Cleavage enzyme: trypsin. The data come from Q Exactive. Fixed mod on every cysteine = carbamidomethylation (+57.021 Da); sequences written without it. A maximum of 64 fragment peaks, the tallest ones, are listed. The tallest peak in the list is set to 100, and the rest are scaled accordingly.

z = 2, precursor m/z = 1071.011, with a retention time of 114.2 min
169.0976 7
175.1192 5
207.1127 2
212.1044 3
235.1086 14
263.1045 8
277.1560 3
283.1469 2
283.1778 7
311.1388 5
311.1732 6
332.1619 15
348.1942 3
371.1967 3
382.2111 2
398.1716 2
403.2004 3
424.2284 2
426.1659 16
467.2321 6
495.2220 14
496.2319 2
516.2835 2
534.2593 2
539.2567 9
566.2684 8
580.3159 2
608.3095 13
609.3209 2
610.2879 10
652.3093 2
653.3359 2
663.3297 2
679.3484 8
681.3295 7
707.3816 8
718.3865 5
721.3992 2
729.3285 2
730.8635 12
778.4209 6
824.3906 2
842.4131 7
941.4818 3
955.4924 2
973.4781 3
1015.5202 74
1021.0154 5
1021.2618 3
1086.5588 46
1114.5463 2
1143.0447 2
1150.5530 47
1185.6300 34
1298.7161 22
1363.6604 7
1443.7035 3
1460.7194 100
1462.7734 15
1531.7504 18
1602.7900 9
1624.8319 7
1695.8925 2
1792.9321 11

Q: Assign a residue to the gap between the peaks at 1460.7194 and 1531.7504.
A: For a gap of 71.0310, the match is alanine (A), with residue mass 71.0371.

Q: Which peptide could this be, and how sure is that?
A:
- DFYLAAPGGVPTQTAFSQDR (90%)

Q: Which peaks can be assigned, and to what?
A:
internal AP 169.0976
y1 175.1192
internal PGG 212.1044
a2 235.1086
b2 263.1045
internal YL 277.1560
internal FY-CO 283.1469
internal FY 311.1388
internal PGGV 311.1732
internal YLA 348.1942
a3 398.1716
b3 426.1659
b4 539.2567
b5 610.2879
y5 652.3093
a6 653.3359
b6 681.3295
y14²⁺ 730.8635
y7 824.3906
b10-H2O 973.4781
y10 1150.5530
y13 1363.6604
y14-NH3 1443.7035
y14 1460.7194
y15 1531.7504
y16 1602.7900

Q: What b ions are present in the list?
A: b2, b3, b4, b5 and b6.

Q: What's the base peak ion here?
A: Peak m/z 1460.7194 -> y14: the last 14 residues (PGGVPTQTAFSQDR), charge 1+.

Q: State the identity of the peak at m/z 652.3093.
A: m/z 652.3093, ion y5, the last 5 residues (FSQDR), charge 1+.